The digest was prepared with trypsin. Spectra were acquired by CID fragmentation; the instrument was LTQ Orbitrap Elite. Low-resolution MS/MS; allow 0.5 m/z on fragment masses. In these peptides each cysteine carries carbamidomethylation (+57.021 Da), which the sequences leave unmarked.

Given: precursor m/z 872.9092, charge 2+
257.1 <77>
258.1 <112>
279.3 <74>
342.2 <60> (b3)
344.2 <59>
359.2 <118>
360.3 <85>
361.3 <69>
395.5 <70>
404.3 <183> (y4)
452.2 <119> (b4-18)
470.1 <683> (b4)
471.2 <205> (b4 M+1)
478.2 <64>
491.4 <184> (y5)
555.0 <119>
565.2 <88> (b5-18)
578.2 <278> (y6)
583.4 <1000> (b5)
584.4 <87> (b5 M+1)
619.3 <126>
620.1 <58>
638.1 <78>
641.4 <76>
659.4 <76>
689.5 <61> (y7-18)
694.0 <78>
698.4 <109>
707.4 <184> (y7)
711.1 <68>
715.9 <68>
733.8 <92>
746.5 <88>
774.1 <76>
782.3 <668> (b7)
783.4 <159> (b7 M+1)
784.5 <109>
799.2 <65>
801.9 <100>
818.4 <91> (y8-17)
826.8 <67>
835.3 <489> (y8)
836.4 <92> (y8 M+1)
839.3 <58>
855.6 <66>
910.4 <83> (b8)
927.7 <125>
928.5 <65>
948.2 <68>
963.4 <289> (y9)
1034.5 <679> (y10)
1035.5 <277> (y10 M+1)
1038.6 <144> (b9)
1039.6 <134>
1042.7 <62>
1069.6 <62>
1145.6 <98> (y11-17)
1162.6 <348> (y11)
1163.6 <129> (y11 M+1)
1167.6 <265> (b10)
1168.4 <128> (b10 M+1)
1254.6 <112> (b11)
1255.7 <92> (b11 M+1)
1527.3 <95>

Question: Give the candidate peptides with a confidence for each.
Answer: [-17.0265]-QTEQLQAQQESSADKA
Posterior probability: 0.99